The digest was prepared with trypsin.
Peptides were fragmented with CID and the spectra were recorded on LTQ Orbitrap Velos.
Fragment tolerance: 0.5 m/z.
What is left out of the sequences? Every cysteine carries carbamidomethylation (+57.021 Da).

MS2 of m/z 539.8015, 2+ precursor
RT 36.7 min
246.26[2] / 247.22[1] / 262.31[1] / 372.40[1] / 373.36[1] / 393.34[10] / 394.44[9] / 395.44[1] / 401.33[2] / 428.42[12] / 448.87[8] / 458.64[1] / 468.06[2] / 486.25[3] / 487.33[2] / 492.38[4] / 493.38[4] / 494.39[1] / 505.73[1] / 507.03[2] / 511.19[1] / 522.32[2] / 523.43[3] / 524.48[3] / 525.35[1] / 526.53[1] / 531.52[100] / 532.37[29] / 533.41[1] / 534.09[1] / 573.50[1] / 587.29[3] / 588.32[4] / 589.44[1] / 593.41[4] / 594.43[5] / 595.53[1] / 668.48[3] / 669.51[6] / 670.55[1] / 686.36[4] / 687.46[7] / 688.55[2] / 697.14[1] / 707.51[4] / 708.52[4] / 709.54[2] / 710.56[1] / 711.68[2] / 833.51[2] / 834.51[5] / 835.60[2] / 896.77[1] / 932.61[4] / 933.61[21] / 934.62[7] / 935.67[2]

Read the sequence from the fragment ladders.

The uncharged mass of the precursor at m/z 539.8015 (2+) is 1077.588 Da.

y series (read from the C-terminus; start 19.018, water plus a proton):
y2 246.26: +227.24 = tentatively A + R, or K/Q + V, or L/I + N, order unknown
y3 393.34: +147.08 = F
y4 492.38: +99.04 = V
y5 593.41: +101.03 = T
y6 707.51: +114.10 = N
Final y -> MH+: 371.09 = a gap that this step does not resolve

b-ion series, N-terminus onward, starting at 1.007 (a proton):
b ion 486.25: +485.24 = a gap that this step does not resolve
b ion 587.29: +101.04 = T
b ion 686.36: +99.07 = V
b ion 932.61: +246.25 = tentatively D + M, or F + V, or M(+15.99) + V, order unknown
Step from the final b ion to the whole peptide (MH+ - H2O): 127.98 = K/Q

b 932.61 plus y 246.26 differs from the neutral mass plus two protons by 99.27 = V

Sequence with mass gaps: (371.09 Da)NTVFV(K/Q).

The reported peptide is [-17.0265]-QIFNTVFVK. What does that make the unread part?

[-17.0265]-QIF accounts for the 371.09 gap (calc. 371.185).
Total: 1077.586 Da calculated, 1077.588 Da from the precursor.

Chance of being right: 99%
Labelled peaks: y2 (246.26), y3 (393.34), b4 (486.25), y4 (492.38), b5 (587.29), y5 (593.41), b6-H2O (668.48), b6-NH3 (669.51), b6-NH3 13C (670.55), b6 (686.36), y6 (707.51), b8 (932.61)